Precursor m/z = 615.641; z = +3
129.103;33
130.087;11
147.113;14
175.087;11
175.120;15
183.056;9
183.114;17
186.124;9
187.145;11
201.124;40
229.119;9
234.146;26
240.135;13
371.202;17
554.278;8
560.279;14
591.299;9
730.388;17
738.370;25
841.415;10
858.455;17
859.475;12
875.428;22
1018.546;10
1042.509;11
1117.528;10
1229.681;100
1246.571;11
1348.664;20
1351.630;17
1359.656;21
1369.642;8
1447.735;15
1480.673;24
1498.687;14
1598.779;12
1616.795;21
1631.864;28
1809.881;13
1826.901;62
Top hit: EVEKLENQHFDEISK
Confidence: 0.99
Competing matches: none in contention
Modifications: none
Molecular formula: C80H125N21O29
Cleavages seen: 11 of 14
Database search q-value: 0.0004
Neutral mass: 1843.901 Da
Residues the ladder does not order: E1-V2, E3-K4, N7-Q8
What each peak is: y1 = 147.113 | y2 = 234.146 | y5 = 591.299 | y6 = 738.370 | y7 = 875.428 | y9 = 1117.528 | y10 = 1246.571 | y11 = 1359.656 | y13 = 1616.795 | b2 = 229.119 | b9++ = 554.278 | b11 = 1369.642 | b12 = 1498.687 | y1-H2O = 129.103 | y1-NH3 = 130.087 | y13-H2O = 1598.779 | b11-H2O = 1351.630 | b12-H2O = 1480.673 | a2 = 201.124

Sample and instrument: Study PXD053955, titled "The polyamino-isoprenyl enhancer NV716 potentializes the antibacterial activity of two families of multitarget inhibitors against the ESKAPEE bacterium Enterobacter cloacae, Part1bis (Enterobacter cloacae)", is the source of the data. This sample is of Enterobacter cloacae origin. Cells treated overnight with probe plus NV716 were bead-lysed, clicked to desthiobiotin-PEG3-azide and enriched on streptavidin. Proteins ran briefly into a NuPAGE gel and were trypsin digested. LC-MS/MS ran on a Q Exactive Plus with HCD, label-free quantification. Recorded for this sample: strain: ATCC 23355; material: cell lysate; extract: streptavidin enrichment of click-labelled proteins. The protein sample was treated with trypsin for digestion. For these measurements the instrument was Q Exactive Plus. The software merged each recognised isotope cluster into one peak at charge 1.